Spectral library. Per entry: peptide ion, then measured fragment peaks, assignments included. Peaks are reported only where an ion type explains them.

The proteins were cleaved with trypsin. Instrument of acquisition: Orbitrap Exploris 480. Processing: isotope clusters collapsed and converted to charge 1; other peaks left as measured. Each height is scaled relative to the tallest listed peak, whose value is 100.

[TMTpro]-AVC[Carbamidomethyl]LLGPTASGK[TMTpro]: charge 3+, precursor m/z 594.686
155.081=16 "int GP",
171.113=16 "int LG",
173.091=4 "int TA",
181.097=15 "int PT-H2O",
199.107=13 "int PT",
238.118=25 "int GPT-H2O",
252.134=6 "int PTA-H2O",
256.129=10 "int GPT",
270.144=5 "int PTA",
305.214=8 "tag ion",
348.256=5 "a1",
376.251=22 "b1",
451.319=15 "y1",
475.319=41 "b2",
508.340=47 "y2",
577.362=4 "y3-H2O",
607.356=11 "a3",
635.349=92 "b3",
648.399=5 "y4-H2O",
666.409=35 "y4",
720.439=17 "a4",
748.434=100 "b4",
767.457=14 "y5",
833.523=5 "a5",
861.517=56 "b5",
864.509=18 "y6",
918.538=39 "b6",
921.531=13 "y7"
Confidence: 99%

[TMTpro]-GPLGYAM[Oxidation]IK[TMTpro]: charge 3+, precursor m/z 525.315
136.076=94 "imm. Y",
219.079=6 "int AM[Oxidation]",
334.240=3 "a1",
362.236=18 "b1",
451.319=56 "y1",
459.287=3 "b2",
544.376=5 "a3",
564.404=19 "y2",
572.371=13 "b3",
629.393=100 "b4",
647.441=4 "y3-CH4SO",
711.438=8 "y3",
718.478=7 "y4-CH4SO",
764.463=11 "y4-H2O",
792.455=24 "b5",
863.493=16 "b6"
Confidence: 99%

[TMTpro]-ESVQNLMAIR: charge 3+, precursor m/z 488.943
157.133=5 "int AI-CO",
158.092=6 "y1-NH3",
175.118=37 "y1",
185.128=4 "int AI",
200.139=5 "int VQ-CO",
203.084=2 "int MA",
228.134=3 "int VQ",
243.108=5 "int QN",
271.176=8 "y2-NH3",
288.202=7 "y2",
305.213=21 "tag ion",
342.212=4 "y3-NH3",
359.239=36 "y3",
434.255=34 "b1",
493.293=11 "a2",
503.277=31 "b2-H2O",
521.288=100 "b2",
592.361=14 "a3",
602.345=10 "b3-H2O",
603.362=25 "y5",
620.355=42 "b3",
700.378=8 "y6-NH3",
717.406=32 "y6",
748.413=13 "b4",
828.438=10 "y7-NH3",
845.464=6 "y7",
862.455=12 "b5"
Confidence: 99%

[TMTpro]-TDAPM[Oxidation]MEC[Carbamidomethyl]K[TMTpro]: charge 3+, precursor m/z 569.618
305.214=13 "tag ion",
451.319=45 "y1",
521.289=52 "b2",
564.332=4 "a3",
592.325=100 "b3",
611.349=34 "y2",
740.391=10 "y3",
772.415=6 "b5-CH4SO",
836.411=12 "b5",
871.433=4 "y4"
Confidence: 98%

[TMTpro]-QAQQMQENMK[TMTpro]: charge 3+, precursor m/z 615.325
200.102=11 "int AQ",
240.097=14 "int QE-H2O",
258.107=7 "int QE",
260.105=13 "int QM",
305.213=23 "tag ion",
405.278=6 "a1",
433.272=73 "b1",
451.318=77 "y1",
476.314=5 "a2",
487.281=10 "b2-NH3",
504.308=72 "b2",
582.358=27 "y2",
604.372=10 "a3",
632.366=95 "b3",
679.376=6 "y3-NH3",
696.401=32 "y3",
732.430=14 "a4",
743.400=15 "b4-NH3",
760.424=100 "b4",
808.416=6 "y4-NH3",
825.439=20 "y4",
863.471=3 "a5",
891.465=17 "b5",
936.474=10 "y5-NH3",
953.501=7 "y5",
1019.526=3 "b6"
Confidence: 99%

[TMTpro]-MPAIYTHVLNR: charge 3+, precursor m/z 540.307
110.071=35 "imm. H",
136.075=81 "imm. Y",
175.118=21 "y1",
282.180=14 "int PAI",
289.161=10 "y2",
305.213=25 "tag ion",
402.176=5 "int YTH",
402.245=20 "y3",
408.258=9 "a1",
436.254=89 "b1",
501.313=35 "y4",
604.346=100 "b3",
638.371=42 "y5",
689.431=5 "a4",
717.427=39 "b4",
739.419=45 "y6",
902.482=37 "y7",
1183.653=15 "y10"
Confidence: 99%